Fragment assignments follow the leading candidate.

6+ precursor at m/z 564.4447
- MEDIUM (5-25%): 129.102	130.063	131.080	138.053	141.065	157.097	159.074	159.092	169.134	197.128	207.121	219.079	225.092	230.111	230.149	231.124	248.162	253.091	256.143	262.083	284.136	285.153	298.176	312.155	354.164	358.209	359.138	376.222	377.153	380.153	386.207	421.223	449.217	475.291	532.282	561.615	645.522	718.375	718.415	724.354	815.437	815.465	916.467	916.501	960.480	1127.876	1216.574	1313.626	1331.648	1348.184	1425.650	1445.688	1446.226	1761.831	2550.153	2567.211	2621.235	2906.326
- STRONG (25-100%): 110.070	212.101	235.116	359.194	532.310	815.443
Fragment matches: y2 248.162, y3 376.222, y4 475.291, y5 532.310, y6 718.375, y7 815.443, y8 916.501, y25++ 1348.184, y27++ 1446.226, b2 159.074, b3 230.111, b4 377.153, b25 2567.211, b27++ 1425.650, y1-H2O 129.102, y2-H2O 230.149, y3-H2O 358.209, y3-NH3 359.194, b2-H2O 141.065, b3-H2O 212.101, b4-H2O 359.138, b25-NH3 2550.153, b28-NH3++ 1445.688, a2 131.080, precursor-NH3^6 561.615, internal-GV 157.097, internal-PV-CO 169.134, internal-PV 197.128, internal-AM[Oxidation] 219.079, internal-PVT 298.176, internal-PVD 312.155, internal-GVQT 386.207, internal-PVDH 449.217, imm. H 110.070, imm. W 159.092
Match: GTAM[Oxidation]NPVDHPHGGGEGRNFGKHPVTPWGVQTK (90%)
Mods: oxidation on M4 | Molecular formula: C147H221N47O44S | Matched intensity: 63% | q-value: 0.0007 | Source protein: Large ribosomal subunit protein uL2 (rplB, P60424) | Observed mass: 3380.625 Da | Order not shown by the fragments: G1-T2, P6-V7, D8-V24, T31-K32

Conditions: Proteins were cut into peptides with trypsin. For these measurements the instrument was TripleTOF 5600.